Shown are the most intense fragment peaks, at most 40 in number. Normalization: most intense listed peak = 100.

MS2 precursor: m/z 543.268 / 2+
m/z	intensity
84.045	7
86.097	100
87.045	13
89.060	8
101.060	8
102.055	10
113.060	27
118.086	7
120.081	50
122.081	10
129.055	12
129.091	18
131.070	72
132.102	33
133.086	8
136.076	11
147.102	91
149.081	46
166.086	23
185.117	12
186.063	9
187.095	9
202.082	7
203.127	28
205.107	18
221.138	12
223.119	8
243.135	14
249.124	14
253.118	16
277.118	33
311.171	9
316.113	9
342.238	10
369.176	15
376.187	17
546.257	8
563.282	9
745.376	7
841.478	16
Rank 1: FEVFPVNSF (firm)
Modified residues: none; Formula: C54H72N10O14; Matched intensity: 23%; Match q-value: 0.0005; Protein match: Unconventional myosin-Ig (MYO1G, B0I1T2); Location: 399-407
Explained peaks:
84.045	7	E-H2O immonium
86.097	100	?
87.045	13	?
89.060	8	?
101.060	8	?
102.055	10	E immonium
113.060	27	?
118.086	7	?
120.081	50	F immonium
122.081	10	?
129.055	12	?
129.091	18	?
131.070	72	?
132.102	33	?
133.086	8	?
136.076	11	?
147.102	91	?
149.081	46	?
166.086	23	y1+
185.117	12	?
186.063	9	?
187.095	9	?
202.082	7	?
203.127	28	?
205.107	18	?
221.138	12	?
223.119	8	?
243.135	14	?
249.124	14	a2+
253.118	16	y2+
277.118	33	b2+
311.171	9	int(PVN)
316.113	9	?
342.238	10	?
369.176	15	?
376.187	17	b3+
546.257	8	y5-NH3+
563.282	9	y5+
745.376	7	?
841.478	16	?

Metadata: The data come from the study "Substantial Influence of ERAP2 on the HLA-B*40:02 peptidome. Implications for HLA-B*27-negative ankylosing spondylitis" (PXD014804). The sample was taken from Homo sapiens. Protease: none. Spectra from Q Exactive, fragmentation method HCD.